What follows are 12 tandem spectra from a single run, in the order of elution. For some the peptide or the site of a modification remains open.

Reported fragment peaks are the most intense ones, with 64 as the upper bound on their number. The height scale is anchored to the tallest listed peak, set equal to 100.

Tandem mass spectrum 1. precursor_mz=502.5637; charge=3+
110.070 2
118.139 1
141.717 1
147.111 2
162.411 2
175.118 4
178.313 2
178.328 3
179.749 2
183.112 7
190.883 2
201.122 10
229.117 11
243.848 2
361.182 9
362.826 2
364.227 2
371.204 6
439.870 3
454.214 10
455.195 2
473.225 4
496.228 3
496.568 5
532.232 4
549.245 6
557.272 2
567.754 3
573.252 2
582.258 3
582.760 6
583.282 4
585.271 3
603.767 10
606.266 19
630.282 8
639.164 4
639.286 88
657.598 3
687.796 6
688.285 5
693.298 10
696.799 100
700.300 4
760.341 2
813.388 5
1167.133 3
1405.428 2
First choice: LDAGRGNESGGMGER
Estimated probability: 0.98
PTMs: none
Elemental formula: C57H96N22O24S
Calculated monoisotopic mass: 1504.6689 Da
Mass error: +0.3 ppm
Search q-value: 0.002
Order not shown by the fragments: G4-E8, G11-M12, G13-E14
Assigned peaks:
175.118: y1
361.182: y3
549.245: y5
606.266: y6
693.298: y7
603.767: y12 2+
639.286: y13 2+
696.799: y14 2+
229.117: b2
813.388: b8
573.252: b12 2+
630.282: y13-H2O 2+
687.796: y14-H2O 2+
688.285: y14-NH3 2+
201.122: a2

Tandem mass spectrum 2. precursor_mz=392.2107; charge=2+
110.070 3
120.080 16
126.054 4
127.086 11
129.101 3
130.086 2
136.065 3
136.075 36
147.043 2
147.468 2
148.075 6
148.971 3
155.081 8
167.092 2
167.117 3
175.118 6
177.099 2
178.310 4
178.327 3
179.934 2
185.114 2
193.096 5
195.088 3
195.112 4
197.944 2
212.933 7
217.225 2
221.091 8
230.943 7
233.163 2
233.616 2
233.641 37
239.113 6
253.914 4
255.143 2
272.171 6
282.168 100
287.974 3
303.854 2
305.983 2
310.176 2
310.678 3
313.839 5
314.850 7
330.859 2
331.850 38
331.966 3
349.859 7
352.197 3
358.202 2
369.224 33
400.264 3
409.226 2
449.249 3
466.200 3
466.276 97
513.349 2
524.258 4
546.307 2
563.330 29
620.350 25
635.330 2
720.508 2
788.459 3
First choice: YGPPPPR
Estimated probability: 0.95
PTMs: none
Elemental formula: C37H54N10O9
Calculated monoisotopic mass: 782.4075 Da
Mass error: -0.9 ppm
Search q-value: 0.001
Order not shown by the fragments: none
Assigned peaks:
175.118: y1
272.171: y2
369.224: y3
466.276: y4
233.641: y4 2+
563.330: y5
282.168: y5 2+
620.350: y6
310.678: y6 2+
221.091: b2
255.143: y2-NH3
352.197: y3-NH3
449.249: y4-NH3
546.307: y5-NH3
193.096: a2
127.086: int. GP-CO
155.081: int. GP
167.117: int. PP-CO
195.112: int. PP
136.075: Y immonium

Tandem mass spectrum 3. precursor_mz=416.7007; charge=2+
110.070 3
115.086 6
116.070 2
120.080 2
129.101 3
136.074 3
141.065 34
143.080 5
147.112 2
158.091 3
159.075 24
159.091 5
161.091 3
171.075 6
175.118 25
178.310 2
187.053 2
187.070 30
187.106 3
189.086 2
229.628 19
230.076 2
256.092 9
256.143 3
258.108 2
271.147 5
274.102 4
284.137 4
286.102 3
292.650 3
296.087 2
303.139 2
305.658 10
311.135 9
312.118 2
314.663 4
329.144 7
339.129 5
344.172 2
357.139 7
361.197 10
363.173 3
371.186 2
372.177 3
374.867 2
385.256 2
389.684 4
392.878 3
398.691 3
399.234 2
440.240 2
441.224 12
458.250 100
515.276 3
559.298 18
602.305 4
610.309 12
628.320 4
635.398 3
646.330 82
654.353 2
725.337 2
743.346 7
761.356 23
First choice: ADSTPWR
Estimated probability: 0.98
PTMs: none
Elemental formula: C36H53N11O12
Calculated monoisotopic mass: 831.3875 Da
Mass error: -0.8 ppm
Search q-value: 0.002
Order not shown by the fragments: none
Assigned peaks:
175.118: y1
361.197: y2
458.250: y3
559.298: y4
646.330: y5
761.356: y6
187.070: b2
274.102: b3
158.091: y1-NH3
344.172: y2-NH3
440.240: y3-H2O
441.224: y3-NH3
271.147: y4-H2O 2+
628.320: y5-H2O
314.663: y5-H2O 2+
743.346: y6-H2O
372.177: y6-H2O 2+
256.092: b3-H2O
357.139: b4-H2O
159.075: a2
161.091: int. ST-CO
171.075: int. ST-H2O
189.086: int. ST
256.143: int. PW-CO
284.137: int. PW
159.091: W immonium

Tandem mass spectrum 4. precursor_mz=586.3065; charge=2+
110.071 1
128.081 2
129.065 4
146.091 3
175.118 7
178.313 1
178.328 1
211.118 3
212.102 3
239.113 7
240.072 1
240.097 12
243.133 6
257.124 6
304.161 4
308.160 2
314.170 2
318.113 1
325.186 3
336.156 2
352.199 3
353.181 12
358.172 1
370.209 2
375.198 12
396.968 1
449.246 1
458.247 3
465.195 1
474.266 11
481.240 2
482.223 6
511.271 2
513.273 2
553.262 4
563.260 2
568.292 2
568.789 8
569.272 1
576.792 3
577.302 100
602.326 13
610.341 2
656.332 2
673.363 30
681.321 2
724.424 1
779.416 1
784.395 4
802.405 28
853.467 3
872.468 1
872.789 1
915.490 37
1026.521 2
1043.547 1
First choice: QQIEQQIER
Estimated probability: 0.45
Alternatives: QQIQEQIER [0.30]
Assigned peaks under the best match:
175.118: y1
304.161: y2
673.363: y5
802.405: y6
915.490: y7
458.247: y7 2+
1043.547: y8
257.124: b2
370.209: b3
656.332: y5-NH3
784.395: y6-H2O
449.246: y7-H2O 2+
1026.521: y8-NH3
513.273: y8-H2O 2+
239.113: b2-H2O
240.097: b2-NH3
352.199: b3-H2O
353.181: b3-NH3
481.240: b4-H2O
482.223: b4-NH3
577.302: precursor-H2O 2+
243.133: int. IE

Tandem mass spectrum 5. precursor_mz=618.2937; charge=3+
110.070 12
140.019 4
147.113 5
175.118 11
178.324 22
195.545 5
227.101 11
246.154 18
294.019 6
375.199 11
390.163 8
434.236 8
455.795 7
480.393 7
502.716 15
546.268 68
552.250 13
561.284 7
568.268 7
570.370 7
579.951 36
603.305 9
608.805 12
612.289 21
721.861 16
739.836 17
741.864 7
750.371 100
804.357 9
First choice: DTHGHRDGQVFLDEAR
Estimated probability: 0.90
PTMs: none
Elemental formula: C77H117N27O27
Calculated monoisotopic mass: 1851.8612 Da
Mass error: -1.1 ppm
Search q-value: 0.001
Order not shown by the fragments: H3-G4, H5-Q9, L12-D13
Assigned peaks:
175.118: y1
246.154: y2
375.199: y3
603.305: y5
750.371: y6
721.861: y12 2+
546.268: y14 3+
579.951: y15 3+
502.716: b9 2+
552.250: b10 2+
739.836: b13 2+
804.357: b14 2+
612.289: precursor-H2O 3+
110.070: H immonium

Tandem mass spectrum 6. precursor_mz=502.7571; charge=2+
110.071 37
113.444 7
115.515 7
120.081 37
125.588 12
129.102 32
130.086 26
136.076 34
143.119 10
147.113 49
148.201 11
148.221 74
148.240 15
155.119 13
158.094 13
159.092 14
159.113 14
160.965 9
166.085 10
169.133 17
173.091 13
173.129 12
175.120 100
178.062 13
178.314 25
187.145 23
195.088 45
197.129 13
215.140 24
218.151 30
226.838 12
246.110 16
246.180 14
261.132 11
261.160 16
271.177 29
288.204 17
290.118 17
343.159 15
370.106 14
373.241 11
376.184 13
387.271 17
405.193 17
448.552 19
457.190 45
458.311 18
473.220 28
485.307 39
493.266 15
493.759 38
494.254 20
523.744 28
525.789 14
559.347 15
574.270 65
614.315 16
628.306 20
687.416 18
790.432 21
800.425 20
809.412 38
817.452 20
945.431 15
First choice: not identified

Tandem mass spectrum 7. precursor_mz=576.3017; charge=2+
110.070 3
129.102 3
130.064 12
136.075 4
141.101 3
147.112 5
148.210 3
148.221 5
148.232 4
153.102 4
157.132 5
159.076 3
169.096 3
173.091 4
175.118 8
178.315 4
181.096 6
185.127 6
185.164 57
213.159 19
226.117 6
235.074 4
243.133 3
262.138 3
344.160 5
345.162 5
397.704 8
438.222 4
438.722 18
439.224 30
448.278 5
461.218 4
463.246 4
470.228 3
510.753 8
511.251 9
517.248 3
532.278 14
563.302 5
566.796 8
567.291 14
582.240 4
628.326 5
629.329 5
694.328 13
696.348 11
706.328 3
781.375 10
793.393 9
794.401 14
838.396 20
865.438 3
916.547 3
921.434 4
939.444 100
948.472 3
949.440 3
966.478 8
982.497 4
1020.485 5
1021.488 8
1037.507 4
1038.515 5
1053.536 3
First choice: LVTGSMDSTLK
Estimated probability: 0.98
PTMs: none
Elemental formula: C48H86N12O18S
Calculated monoisotopic mass: 1150.5904 Da
Mass error: -1.3 ppm
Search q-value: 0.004
Order not shown by the fragments: S5-M6, S8-L10
Assigned peaks:
147.112: y1
448.278: y4
563.302: y5
781.375: y7
838.396: y8
939.444: y9
470.228: y9 2+
1038.515: y10
213.159: b2
129.102: y1-H2O
921.434: y9-H2O
461.218: y9-H2O 2+
1020.485: y10-H2O
1021.488: y10-NH3
510.753: y10-H2O 2+
511.251: y10-NH3 2+
185.164: a2
567.291: precursor-H2O 2+
159.076: int. TG

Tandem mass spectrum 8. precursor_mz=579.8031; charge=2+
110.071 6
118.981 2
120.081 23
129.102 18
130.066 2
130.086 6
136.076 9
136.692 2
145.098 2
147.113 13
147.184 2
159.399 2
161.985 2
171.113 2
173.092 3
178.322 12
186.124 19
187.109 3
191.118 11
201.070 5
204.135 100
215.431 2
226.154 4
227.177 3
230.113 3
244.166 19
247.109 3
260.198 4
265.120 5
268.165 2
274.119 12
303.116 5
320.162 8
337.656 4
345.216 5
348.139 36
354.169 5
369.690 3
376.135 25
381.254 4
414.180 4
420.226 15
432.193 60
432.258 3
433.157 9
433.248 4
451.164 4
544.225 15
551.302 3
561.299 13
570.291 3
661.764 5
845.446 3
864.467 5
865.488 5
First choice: no confident match

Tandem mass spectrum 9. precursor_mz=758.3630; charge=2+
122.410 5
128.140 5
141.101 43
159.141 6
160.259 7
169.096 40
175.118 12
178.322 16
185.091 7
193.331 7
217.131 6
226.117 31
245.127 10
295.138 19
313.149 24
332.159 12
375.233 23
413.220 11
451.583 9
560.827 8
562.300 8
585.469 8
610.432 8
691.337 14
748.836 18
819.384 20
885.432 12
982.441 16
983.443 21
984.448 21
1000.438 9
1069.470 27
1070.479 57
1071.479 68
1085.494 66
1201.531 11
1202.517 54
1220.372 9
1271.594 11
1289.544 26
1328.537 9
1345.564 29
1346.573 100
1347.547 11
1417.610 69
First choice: none found

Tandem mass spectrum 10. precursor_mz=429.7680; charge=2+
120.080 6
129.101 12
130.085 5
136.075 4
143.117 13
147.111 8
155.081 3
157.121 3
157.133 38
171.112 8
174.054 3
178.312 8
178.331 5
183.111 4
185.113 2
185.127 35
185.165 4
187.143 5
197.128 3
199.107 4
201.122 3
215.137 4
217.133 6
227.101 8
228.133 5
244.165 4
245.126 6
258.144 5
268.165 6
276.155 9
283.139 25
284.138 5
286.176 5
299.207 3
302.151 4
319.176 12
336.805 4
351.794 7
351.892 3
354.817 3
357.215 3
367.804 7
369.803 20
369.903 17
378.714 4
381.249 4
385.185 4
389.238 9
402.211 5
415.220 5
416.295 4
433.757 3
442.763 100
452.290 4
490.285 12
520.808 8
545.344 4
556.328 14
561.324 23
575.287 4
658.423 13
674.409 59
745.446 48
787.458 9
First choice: IALATLEK
Estimated probability: 0.99
PTMs: none
Elemental formula: C39H71N9O12
Calculated monoisotopic mass: 857.5222 Da
Mass error: -0.9 ppm
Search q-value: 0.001
Order not shown by the fragments: none
Assigned peaks:
147.111: y1
276.155: y2
389.238: y3
490.285: y4
561.324: y5
674.409: y6
745.446: y7
185.127: b2
129.101: y1-H2O
130.085: y1-NH3
258.144: y2-H2O
452.290: b5-H2O
157.133: a2
268.165: int. LAT-H2O
286.176: int. LAT
357.215: int. ALAT
415.220: int. ATLE

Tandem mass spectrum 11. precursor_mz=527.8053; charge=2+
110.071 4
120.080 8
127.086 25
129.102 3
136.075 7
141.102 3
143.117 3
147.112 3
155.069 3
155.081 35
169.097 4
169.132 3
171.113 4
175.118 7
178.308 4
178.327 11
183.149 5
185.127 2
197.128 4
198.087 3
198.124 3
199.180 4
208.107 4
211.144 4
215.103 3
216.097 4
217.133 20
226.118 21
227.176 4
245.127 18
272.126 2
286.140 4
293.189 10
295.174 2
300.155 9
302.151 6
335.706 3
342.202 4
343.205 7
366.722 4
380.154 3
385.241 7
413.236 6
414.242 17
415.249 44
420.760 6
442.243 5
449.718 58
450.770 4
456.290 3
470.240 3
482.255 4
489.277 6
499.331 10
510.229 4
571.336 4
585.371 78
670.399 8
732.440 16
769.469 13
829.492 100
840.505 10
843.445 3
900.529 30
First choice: no reliable match

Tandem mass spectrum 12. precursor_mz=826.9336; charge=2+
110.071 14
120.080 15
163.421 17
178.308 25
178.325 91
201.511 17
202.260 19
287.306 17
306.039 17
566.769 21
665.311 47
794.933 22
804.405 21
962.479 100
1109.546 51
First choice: AVLM[Oxidation]LFPVTPEYEK
Estimated probability: 0.60
Assigned peaks:
665.311: y5
962.479: y8
1109.546: y9
794.933: precursor-CH4SO 2+
120.080: F immonium

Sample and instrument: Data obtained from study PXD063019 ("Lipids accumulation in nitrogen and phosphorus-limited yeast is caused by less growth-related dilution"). The study covers Yarrowia lipolytica and Rhodotorula toruloides. Sample conditions: strain: IFO0880; material: cells; method: label-free data-dependent acquisition, Orbitrap Fusion Lumos. For digestion, trypsin was used. Fragmented by HCD.